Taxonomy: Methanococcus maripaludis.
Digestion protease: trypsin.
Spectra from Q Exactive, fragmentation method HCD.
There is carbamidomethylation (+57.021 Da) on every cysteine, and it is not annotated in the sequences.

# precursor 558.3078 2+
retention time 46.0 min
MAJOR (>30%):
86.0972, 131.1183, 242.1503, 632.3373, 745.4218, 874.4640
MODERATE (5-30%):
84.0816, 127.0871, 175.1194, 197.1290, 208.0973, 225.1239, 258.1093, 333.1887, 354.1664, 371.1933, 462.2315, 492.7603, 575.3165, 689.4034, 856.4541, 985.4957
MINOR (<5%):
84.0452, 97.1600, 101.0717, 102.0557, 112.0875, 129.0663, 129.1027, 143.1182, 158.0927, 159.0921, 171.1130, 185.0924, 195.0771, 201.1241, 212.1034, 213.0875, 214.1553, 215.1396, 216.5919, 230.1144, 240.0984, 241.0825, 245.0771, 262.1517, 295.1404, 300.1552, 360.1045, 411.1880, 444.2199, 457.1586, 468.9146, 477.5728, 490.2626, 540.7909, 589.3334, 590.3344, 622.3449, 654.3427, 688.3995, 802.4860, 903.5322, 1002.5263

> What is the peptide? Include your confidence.
LQELGLEASR
Chance of being right: 99%

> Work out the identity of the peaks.
175.1194 = y1 | 262.1517 = y2 | 333.1887 = y3 | 462.2315 = y4 | 575.3165 = y5 | 632.3373 = y6 | 745.4218 = y7 | 874.4640 = y8 | 1002.5263 = y9 | 242.1503 = b2 | 371.1933 = b3 | 158.0927 = y1-NH3 | 444.2199 = y4-H2O | 856.4541 = y8-H2O | 985.4957 = y9-NH3 | 492.7603 = y9-H2O²⁺ | 225.1239 = b2-NH3 | 354.1664 = b3-NH3 | 214.1553 = a2 | 143.1182 = int LG-CO | 171.1130 = int LG | 230.1144 = int QE-CO | 240.0984 = int QE-H2O | 258.1093 = int QE | 300.1552 = int ELG | 84.0452 = imm E-H2O | 86.0972 = imm L/I | 101.0717 = imm Q | 102.0557 = imm E | 112.0875 = imm R-NH3

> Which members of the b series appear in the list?
b2 and b3.